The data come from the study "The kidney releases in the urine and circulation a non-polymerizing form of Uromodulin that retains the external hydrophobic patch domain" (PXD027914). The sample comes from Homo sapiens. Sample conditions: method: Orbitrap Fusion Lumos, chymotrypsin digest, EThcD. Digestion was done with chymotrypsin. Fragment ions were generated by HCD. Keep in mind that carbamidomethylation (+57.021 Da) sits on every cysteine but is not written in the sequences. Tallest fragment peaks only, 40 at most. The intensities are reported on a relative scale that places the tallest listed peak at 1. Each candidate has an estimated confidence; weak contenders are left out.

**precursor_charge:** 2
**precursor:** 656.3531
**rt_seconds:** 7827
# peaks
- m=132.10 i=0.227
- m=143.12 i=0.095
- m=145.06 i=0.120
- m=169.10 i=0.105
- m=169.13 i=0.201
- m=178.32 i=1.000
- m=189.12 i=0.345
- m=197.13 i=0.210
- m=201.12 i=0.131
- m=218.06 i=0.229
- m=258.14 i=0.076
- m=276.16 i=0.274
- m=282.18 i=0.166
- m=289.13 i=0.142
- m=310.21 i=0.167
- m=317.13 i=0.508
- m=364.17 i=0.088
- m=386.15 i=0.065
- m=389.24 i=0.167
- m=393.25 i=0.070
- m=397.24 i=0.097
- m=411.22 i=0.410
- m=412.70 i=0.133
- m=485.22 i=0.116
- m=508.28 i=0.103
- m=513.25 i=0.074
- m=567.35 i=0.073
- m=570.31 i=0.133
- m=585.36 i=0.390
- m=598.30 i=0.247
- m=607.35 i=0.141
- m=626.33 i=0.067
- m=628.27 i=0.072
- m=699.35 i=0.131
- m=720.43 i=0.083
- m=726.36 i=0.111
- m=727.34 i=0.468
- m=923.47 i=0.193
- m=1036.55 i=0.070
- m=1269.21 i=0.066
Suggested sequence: CGVPAIQ(deam)PVLSGL
How sure: confident
Formula: C58H98N14O18S
Error: +0.9 ppm
Explained intensity: 75%
Cleavages seen: 9 of 12
Neutral mass: 1310.692 Da
Fragment matches: 132.10 y1; 145.06 int(SG); 169.10 int(PA); 169.13 int(VP-CO); 189.12 y2; 197.13 int(VP); 201.12 int(LS); 218.06 b2; 258.14 y3-H2O; 276.16 y3; 282.18 int(PAI); 289.13 a3; 310.21 int(PVL); 317.13 b3; 389.24 y4; 397.24 int(PVLS); 411.22 int(PAIQ(deam)); 485.22 b5; 508.28 int(PAIQ(deam)P); 567.35 y6-H2O; 570.31 a6; 585.36 y6; 598.30 b6; 607.35 int(PAIQ(deam)PV); 699.35 a7; 727.34 b7; 923.47 b9; 1036.55 b10